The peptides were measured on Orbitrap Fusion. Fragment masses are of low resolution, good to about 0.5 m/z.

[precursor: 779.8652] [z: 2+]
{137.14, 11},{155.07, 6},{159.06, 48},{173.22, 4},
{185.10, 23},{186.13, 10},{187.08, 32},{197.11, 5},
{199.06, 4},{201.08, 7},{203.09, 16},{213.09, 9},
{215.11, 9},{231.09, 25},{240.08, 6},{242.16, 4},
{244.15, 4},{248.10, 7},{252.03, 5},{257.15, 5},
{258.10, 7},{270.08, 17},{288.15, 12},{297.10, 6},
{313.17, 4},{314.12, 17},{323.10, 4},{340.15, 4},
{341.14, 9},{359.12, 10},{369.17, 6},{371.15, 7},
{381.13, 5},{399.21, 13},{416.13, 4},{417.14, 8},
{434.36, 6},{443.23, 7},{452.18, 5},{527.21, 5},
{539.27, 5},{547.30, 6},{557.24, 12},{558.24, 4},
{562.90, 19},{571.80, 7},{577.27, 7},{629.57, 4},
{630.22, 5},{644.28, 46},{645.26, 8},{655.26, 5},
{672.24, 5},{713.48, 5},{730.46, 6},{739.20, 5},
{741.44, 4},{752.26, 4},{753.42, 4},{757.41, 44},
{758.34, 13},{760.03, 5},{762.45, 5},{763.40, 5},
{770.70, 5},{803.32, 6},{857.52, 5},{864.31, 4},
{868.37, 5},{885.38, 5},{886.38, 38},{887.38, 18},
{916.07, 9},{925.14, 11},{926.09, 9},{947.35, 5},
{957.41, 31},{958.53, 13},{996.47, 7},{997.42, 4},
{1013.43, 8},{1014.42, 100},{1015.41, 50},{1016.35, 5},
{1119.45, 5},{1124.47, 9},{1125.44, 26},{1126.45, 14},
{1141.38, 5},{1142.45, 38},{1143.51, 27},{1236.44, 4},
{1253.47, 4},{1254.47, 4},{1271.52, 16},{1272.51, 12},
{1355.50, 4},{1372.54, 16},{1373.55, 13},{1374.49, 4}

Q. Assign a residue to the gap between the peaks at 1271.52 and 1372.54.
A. The distance between the peaks is 101.02, which fits the residue mass of threonine (T), 101.05.

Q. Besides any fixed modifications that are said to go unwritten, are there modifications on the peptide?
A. Yes, the following: a heavy SILAC label on R14.

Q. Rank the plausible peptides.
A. SVTEQGAELSNEER(+10.01), 99%

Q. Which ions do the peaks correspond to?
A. 159.06 a2 | 185.10 y1 | 187.08 b2 | 270.08 b3-H2O | 288.15 b3 | 297.10 y2-NH3 | 314.12 y2 | 399.21 b4-H2O | 417.14 b4 | 443.23 y3 | 527.21 b5-H2O | 539.27 y4-H2O | 557.24 y4 | 558.24 y4 13C | 562.90 y10-H2O++ | 571.80 y10++ | 644.28 y5 | 645.26 y5 13C | 655.26 b7-H2O | 757.41 y6 | 758.34 y6 13C | 868.37 y7-H2O | 886.38 y7 | 887.38 y7 13C | 957.41 y8 | 958.53 y8 13C | 996.47 y9-H2O | 1014.42 y9 | 1015.41 y9 13C | 1124.47 y10-H2O | 1125.44 y10-NH3 | 1126.45 y10-NH3 13C | 1142.45 y10 | 1143.51 y10 13C | 1253.47 y11-H2O | 1271.52 y11 | 1272.51 y11 13C | 1355.50 y12-NH3 | 1372.54 y12 | 1373.55 y12 13C